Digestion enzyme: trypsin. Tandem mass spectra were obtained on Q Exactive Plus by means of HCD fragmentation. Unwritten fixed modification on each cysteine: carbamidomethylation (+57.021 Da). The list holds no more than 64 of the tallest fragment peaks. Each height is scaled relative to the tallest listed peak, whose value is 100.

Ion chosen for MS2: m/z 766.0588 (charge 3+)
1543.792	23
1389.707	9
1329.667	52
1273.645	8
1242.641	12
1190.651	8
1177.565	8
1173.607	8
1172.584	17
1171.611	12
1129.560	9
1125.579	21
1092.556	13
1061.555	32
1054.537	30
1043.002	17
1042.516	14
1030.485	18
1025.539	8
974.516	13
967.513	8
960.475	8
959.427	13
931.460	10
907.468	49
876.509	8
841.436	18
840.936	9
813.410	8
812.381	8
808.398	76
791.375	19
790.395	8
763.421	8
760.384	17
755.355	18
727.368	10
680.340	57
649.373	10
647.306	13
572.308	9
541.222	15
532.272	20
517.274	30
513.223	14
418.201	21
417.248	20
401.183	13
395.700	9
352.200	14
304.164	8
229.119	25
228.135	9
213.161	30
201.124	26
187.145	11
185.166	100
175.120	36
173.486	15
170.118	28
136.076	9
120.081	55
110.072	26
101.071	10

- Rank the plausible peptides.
  - IVGCSVHK[+86.0368]GFAFVQYVNER (strong, 90%)

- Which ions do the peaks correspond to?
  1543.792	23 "y12"
1389.707	9 "b12"
1329.667	52 "y11"
1273.645	8 "?"
1242.641	12 "b11"
1190.651	8 "?"
1177.565	8 "?"
1173.607	8 "?"
1172.584	17 "?"
1171.611	12 "b10"
1129.560	9 "?"
1125.579	21 "y9"
1092.556	13 "?"
1061.555	32 "?"
1054.537	30 "y8"
1043.002	17 "?"
1042.516	14 "y17(2+)"
1030.485	18 "?"
1025.539	8 "?"
974.516	13 "?"
967.513	8 "b8"
960.475	8 "?"
959.427	13 "?"
931.460	10 "b16-17(2+)"
907.468	49 "y7"
876.509	8 "?"
841.436	18 "y13(2+) isotope"
840.936	9 "y13(2+)"
813.410	8 "?"
812.381	8 "?"
808.398	76 "y6"
791.375	19 "y6-17"
790.395	8 "y6-18"
763.421	8 "?"
760.384	17 "p-17(3+)"
755.355	18 "?"
727.368	10 "?"
680.340	57 "y5"
649.373	10 "?"
647.306	13 "?"
572.308	9 "?"
541.222	15 "?"
532.272	20 "?"
517.274	30 "y4"
513.223	14 "?"
418.201	21 "y3"
417.248	20 "?"
401.183	13 "y3-17"
395.700	9 "y6-18(2+)"
352.200	14 "internal-HK[+86.0368]"
304.164	8 "y2"
229.119	25 "?"
228.135	9 "internal-VQ"
213.161	30 "b2"
201.124	26 "?"
187.145	11 "?"
185.166	100 "a2"
175.120	36 "y1"
173.486	15 "?"
170.118	28 "?"
136.076	9 "imm. Y"
120.081	55 "imm. F"
110.072	26 "imm. H"
101.071	10 "imm. Q"